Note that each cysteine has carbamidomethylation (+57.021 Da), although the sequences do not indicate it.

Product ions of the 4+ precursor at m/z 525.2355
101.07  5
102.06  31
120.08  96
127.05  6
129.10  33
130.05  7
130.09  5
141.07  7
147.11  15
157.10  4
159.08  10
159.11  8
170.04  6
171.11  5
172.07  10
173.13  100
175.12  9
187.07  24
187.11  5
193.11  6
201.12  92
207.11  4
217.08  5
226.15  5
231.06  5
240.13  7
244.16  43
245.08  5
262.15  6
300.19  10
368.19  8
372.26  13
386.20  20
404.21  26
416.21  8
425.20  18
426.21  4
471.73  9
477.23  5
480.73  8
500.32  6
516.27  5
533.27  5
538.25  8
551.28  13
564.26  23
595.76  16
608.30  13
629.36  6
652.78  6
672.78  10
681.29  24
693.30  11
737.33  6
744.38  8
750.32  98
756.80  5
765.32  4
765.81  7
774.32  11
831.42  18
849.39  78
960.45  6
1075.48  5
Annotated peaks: 147.11 is y1 +K, 244.16 is y2 +P, 372.26 is y3 +K, 500.32 is y4 +Q, 629.36 is y5 +E, 744.38 is y6 +D, 831.42 is y7 +S, 416.21 is y7++, 960.45 is y8 +E, 480.73 is y8++, 1075.48 is y9 +D, 538.25 is y9++, 595.76 is y10++ +D, 652.78 is y11++ +N, 681.29 is y12++ +G, 774.32 is y14++ +GE, 404.21 is b4, 551.28 is b5 +F, 608.30 is b6 +G, 129.10 is y1-H2O, 130.09 is y1-NH3, 226.15 is y2-H2O, 471.73 is y8-H2O++, 672.78 is y12-NH3++, 765.32 is y14-H2O++, 765.81 is y14-NH3++, 386.20 is b4-H2O, 533.27 is b5-H2O, 101.07 is Q immonium, 102.06 is E immonium, 120.08 is F immonium
Candidates:
- KTSSFGEGNDDESDEQKPK, 0.99
PTMs: none; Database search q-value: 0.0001; From protein: Uncharacterized protein (AXG93_1998s1250, A0A176VPV7); Species: Marchantia polymorpha; Measured neutral mass: 2096.913 Da; Order not shown by the fragments: K1-S4

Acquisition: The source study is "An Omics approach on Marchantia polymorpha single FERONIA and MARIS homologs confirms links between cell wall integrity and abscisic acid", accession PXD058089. Material from Marchantia polymorpha was analysed. Conditions of this sample: run type: fraction series; material: thallus with rhizoids; pooled conditions: Tak-1, Tak-2, Mpfer-1, Mpmri-1; extract: strong cation exchange fractionation; fraction: SCX fraction 5. The digest was prepared with trypsin. Fragmentation by HCD; spectra measured on Q Exactive Plus.